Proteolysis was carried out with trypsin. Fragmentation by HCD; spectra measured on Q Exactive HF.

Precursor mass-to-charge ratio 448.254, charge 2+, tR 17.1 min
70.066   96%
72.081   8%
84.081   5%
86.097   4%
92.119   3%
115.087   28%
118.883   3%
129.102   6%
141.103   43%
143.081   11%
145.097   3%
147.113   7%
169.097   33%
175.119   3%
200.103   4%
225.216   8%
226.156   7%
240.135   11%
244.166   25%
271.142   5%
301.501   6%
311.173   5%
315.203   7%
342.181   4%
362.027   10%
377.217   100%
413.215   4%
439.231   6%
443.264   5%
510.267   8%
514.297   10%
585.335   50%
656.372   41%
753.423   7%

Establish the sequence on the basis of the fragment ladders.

The precursor's neutral mass is 894.493 Da, given m/z 448.254 and charge 2+.

y ladder as read from the C-terminus, with water plus a proton (19.018) as the base:
y1 147.113: +128.095 = K
y2 244.166: +97.053 = P
y3 315.203: +71.037 = A
y4 443.264: +128.061 = Q
y5 514.297: +71.033 = A
y6 585.335: +71.038 = A
y7 656.372: +71.037 = A
y8 753.423: +97.051 = P
Intact peptide (MH+) less the final y ion: 142.08 = a gap consistent with A + A

b series, N-terminal residue first, counted from a proton (1.007):
b2 143.081: +142.074 = a gap consistent with A + A
b3 240.135: +97.054 = P
b4 311.173: +71.038 = A

The steps fix [142.074]PAAAQAPK, where a mass stands for residues that they leave open.

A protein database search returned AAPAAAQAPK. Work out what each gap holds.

142.074 Da is AA, whose residues add up to 142.074.
The whole peptide comes to 894.492 Da, against 894.493 measured.

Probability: 0.99
Explained peaks:
70.066	imm(P)
84.081	imm(K-NH3)
115.087	a2
129.102	y1-H2O
141.103	AP-CO internal
143.081	b2
147.113	y1
169.097	AP internal
200.103	AQ internal
226.156	y2-H2O
240.135	b3
244.166	y2
271.142	AAQ internal
311.173	b4
315.203	y3
377.217	y8^2+
439.231	PAAAQ internal
443.264	y4
510.267	PAAAQA internal
514.297	y5
585.335	y6
656.372	y7
753.423	y8